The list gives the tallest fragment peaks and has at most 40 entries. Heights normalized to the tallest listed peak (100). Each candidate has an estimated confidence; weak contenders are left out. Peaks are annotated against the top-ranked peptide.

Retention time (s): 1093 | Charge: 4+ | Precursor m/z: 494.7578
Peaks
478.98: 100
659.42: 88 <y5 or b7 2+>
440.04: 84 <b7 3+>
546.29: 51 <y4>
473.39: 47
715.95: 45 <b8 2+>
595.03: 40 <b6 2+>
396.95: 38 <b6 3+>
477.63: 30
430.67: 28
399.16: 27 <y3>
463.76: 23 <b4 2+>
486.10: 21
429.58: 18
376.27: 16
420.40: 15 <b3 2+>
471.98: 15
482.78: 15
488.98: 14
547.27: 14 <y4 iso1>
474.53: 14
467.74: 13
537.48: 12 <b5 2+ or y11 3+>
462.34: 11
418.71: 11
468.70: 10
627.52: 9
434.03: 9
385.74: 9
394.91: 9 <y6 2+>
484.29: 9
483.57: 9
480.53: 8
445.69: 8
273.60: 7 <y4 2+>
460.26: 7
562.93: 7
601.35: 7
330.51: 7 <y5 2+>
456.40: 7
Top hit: (+229.16)-HK(+229.16)DSM(+15.99)DELFSHR (prob. 99%)
Mods: a TMT 6/10/11-plex tag on the N-terminus, a TMT 6/10/11-plex tag on K2 and oxidation on M5 | Formula: C79[13C]8H136N22[15N]2O26S | Intensity explained: 50% | Bond coverage: 6 of 11 | Source protein: Microtubule-actin cross-linking factor 1, isoforms 6/7 (MACF1, O94854) | Protein's organism: Homo sapiens | Neutral mass: 1975.002 Da

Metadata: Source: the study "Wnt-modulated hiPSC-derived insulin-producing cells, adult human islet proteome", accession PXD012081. The sample was prepared from Homo sapiens. Experimental condition: run type: fraction series; material: hiPSC-derived pancreatic endocrine cells and adult pancreatic islets (mixed in TMT pool); extract: basic pH reversed-phase peptide fraction. The proteins underwent trypsin digestion. The measurements used Orbitrap Fusion as the mass spectrometer and CID for fragmentation. Fragment tolerance: 0.5 m/z.